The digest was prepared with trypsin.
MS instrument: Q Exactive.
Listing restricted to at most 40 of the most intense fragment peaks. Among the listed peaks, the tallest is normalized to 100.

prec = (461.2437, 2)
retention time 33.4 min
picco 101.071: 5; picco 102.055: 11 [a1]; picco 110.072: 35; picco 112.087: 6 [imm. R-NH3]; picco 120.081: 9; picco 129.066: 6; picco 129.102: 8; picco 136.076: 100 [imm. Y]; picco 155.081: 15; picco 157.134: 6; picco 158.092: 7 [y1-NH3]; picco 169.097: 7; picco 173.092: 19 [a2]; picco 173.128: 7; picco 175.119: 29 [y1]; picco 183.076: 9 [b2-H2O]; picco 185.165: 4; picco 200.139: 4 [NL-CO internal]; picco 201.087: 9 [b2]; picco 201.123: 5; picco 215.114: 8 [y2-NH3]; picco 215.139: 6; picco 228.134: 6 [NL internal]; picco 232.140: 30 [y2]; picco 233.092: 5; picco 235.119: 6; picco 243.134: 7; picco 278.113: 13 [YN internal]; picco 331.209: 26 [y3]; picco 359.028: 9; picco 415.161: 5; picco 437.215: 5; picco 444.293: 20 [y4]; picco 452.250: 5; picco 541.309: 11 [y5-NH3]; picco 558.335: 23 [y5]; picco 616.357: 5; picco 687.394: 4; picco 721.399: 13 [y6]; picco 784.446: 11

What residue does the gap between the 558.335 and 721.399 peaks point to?
Delta = 163.064; match: tyrosine (Y) (residue mass 163.063).

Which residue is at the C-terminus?
Arginine, R.

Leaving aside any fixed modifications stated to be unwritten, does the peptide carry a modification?
The answer is no.

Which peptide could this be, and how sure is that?
EAYNLVGR
Reliability: 0.99

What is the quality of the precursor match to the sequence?
The error is +1.4 ppm relative to the theoretical m/z of 461.2431.